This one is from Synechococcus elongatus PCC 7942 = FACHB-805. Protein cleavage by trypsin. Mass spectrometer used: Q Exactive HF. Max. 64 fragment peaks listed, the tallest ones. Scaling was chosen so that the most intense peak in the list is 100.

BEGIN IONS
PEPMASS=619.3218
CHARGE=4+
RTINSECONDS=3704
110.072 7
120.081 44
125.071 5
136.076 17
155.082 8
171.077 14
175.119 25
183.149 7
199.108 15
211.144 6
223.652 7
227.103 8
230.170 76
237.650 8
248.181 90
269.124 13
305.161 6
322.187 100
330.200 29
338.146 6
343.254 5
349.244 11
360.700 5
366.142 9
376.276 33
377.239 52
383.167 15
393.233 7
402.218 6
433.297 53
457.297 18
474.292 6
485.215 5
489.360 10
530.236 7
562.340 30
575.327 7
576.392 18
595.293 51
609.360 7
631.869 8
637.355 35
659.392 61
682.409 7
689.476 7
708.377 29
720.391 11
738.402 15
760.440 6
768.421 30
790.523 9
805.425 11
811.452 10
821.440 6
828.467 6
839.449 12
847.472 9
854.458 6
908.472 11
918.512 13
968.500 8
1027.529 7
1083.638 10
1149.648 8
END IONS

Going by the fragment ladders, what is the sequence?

Converting the precursor at m/z 619.3218 (4+) to neutral mass gives 2473.258 Da.

From a start of water plus a proton (19.018), the y ions read from the C-terminal end:
y1 376.276: +357.258 = K(+229.16)
y2 433.297: +57.021 = G
y3 562.340: +129.043 = E
y4 659.392: +97.052 = P
y5 760.440: +101.048 = T
y6 847.472: +87.032 = S
y7 918.512: +71.040 = A
Step from the last y ion to MH+: 1555.75 = residues left unassigned

b-ion series, N-terminus onward, starting at 1.007 (a proton):
b1 377.239: +376.232 = F with the terminal +229.16
b2 474.292: +97.053 = P
b3 637.355: +163.063 = Y
b4 738.402: +101.047 = T
b5 839.449: +101.047 = T
b7 1027.529: +188.080 = a gap (could be G + M, or S + T, in either order)

From b 1027.529, y 918.512 and the neutral mass: 529.23 = residues left unassigned

So far the sequence reads [TMT6plex]-FPYTT<gap 188.080><gap 529.23>ASTPEGK[TMT6plex], with masses in place of the unread parts.

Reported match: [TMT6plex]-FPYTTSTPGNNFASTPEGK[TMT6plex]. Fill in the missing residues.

ST weighs 188.080, for the gap of 188.080.
PGNNF weighs 529.228, for the gap of 529.23.
Its calculated mass is 2473.253 Da, and the precursor gives 2473.258.

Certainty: high
Peak assignments: intact tag 230.170, y_4 659.392, y_2 433.297, b_1 377.239, imm F 120.081, b_3 637.355, y_1 376.276, y_3 562.340, y_4²⁺ 330.200, imm Y 136.076, b_4 738.402, int. PGNN 383.167, int. PGN 269.124, y_7 918.512, b_5 839.449, b_6-H2O 908.472, a_1 349.244, b_4-H2O 720.391, a_5 811.452, y_6 847.472, a_3 609.360, int. PGNNF 530.236, b_7 1027.529, b_5-H2O 821.440, y_5 760.440, b_2 474.292
Probable co-eluting peptide: [TMT6plex]-LNPQGDNVTLSLK[TMT6plex]/3 at m/z 619.70, with b_2 457.297, y_2 489.360, y_3 576.392, b_4 682.409, y_4 689.476, y_5 790.523, b_6 854.458, b_7 968.500